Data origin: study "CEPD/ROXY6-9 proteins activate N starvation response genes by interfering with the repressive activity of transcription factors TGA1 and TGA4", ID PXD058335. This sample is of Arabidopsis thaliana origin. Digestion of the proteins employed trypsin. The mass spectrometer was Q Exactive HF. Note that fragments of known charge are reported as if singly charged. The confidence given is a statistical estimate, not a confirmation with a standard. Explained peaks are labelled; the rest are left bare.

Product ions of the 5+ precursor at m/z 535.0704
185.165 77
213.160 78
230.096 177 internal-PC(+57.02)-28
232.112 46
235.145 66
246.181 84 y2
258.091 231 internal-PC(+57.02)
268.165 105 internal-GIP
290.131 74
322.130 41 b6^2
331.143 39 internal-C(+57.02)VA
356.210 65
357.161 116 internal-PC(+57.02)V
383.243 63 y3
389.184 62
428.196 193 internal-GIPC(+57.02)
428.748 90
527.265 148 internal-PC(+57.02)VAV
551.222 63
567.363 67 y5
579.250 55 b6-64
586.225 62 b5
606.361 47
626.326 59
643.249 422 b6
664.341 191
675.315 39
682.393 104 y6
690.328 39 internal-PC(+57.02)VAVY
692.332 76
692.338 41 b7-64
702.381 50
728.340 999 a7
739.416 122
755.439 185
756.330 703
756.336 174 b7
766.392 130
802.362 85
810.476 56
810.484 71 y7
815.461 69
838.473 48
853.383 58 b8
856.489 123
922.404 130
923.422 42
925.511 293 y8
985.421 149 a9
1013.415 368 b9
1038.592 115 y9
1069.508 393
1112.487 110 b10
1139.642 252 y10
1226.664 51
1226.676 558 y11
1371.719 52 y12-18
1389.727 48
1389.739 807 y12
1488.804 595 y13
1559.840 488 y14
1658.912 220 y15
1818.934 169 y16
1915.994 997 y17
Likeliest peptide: TAHEM(+15.99)GIPC(+57.02)VAVYSTIDKDALHVK
Assignment confidence: confident, 99%
Molecular formula: C116H187N31O37S2; Precursor error: +0.4 ppm; Explained intensity: 72%; Neutral mass: 2670.316 Da